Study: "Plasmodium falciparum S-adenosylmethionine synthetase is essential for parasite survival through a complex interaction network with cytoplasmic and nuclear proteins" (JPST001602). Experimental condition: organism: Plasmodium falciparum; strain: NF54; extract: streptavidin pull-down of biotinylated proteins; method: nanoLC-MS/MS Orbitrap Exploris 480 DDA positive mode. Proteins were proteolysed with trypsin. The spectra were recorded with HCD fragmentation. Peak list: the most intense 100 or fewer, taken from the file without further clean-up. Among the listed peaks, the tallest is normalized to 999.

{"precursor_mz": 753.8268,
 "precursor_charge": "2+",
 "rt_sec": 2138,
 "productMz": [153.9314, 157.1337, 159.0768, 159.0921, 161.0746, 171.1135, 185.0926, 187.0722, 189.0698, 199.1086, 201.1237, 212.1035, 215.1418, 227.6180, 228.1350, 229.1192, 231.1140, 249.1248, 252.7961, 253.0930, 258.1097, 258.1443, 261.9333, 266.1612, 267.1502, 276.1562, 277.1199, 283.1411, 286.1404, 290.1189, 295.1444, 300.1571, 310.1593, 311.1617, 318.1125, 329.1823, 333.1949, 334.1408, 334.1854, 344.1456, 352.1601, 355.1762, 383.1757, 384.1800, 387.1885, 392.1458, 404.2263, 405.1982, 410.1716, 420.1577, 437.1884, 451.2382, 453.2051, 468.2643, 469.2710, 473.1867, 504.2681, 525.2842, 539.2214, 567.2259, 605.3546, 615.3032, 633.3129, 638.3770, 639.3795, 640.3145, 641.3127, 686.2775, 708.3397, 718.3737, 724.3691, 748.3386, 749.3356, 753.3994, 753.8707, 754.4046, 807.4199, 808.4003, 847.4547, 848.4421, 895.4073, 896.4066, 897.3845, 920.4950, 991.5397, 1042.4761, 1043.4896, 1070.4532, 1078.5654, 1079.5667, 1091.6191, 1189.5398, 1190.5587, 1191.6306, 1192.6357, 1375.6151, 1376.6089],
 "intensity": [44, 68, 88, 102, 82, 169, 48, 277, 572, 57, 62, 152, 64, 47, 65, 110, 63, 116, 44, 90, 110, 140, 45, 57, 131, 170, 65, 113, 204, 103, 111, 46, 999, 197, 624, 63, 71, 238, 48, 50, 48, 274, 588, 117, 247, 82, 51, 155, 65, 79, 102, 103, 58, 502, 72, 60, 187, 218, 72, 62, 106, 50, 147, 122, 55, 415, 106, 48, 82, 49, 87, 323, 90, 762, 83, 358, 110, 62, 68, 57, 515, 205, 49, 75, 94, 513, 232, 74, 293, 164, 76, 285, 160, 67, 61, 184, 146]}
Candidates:
1. MGEFFFDEVEEK (very high)
Modified residues: none | Monoisotopic mass: 1505.6384 Da | Precursor error: +0.4 ppm | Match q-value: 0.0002 | Stretches of unproven order: E11-K12
Matched peaks:
* 276.1562 = y2
* 405.1982 = y3
* 504.2681 = y4
* 633.3129 = y5
* 748.3386 = y6
* 895.4073 = y7
* 1042.4761 = y8
* 1189.5398 = y9
* 1375.6151 = y11
* 189.0698 = b2
* 318.1125 = b3
* 258.1443 = y2-H2O
* 387.1885 = y3-H2O
* 615.3032 = y5-H2O
* 161.0746 = a2
* 290.1189 = a3
* 334.1408 = int(GEF)
* 344.1456 = int(DEV)
* 392.1458 = int(FDE)
* 410.1716 = int(FFD)
* 473.1867 = int(DEVE)
* 749.3356 = y6 13C
* 896.4066 = y7 13C
* 1376.6089 = y11 13C
Likely interfering peptide: VADALTNAVAHVDDM[Oxidation]PNALSALSDLHAHK (4+, m/z 753.88): b2 171.1135, b3 286.1404, y5 605.3546, y8 920.4950, y9 991.5397, y10 1078.5654